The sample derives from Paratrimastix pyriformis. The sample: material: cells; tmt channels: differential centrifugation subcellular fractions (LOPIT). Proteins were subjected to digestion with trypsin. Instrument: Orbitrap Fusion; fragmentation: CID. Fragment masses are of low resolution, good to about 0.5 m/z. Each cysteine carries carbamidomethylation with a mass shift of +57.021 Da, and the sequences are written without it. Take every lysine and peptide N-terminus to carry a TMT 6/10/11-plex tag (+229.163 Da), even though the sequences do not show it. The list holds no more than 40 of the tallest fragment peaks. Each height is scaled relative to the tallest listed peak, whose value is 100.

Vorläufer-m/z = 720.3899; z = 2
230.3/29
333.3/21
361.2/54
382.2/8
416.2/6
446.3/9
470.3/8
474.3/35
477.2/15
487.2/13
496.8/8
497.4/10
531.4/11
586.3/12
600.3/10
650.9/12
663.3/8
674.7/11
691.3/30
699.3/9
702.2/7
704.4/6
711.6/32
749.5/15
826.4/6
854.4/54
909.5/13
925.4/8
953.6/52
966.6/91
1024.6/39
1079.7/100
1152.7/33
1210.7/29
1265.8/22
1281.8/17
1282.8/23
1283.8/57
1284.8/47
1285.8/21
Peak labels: y3 at 416.2 | y4 at 487.2 | y5 at 586.3 | y6 at 749.5 | y7 at 909.5 | y8 at 966.6 | y9 at 1079.7 | b1 at 361.2 | b2 at 474.3 | b3 at 531.4 | b4 at 691.3 | b5 at 854.4 | b6 at 953.6 | b7 at 1024.6 | b8 at 1152.7 | b9 at 1265.8 | y4-17 at 470.3 | a1 at 333.3 | a2 at 446.3 | a4 at 663.3 | a5 at 826.4 | a6 at 925.4 | precursor-18^2 at 711.6
Hits:
1) MLGCYVAQLR	0.99
Formula: C60[13C]4H107N16[15N]O16S2; Calculated monoisotopic mass: 1438.7628 Da; Error: +1.7 ppm; Explained intensity: 68%; Organism: Paratrimastix pyriformis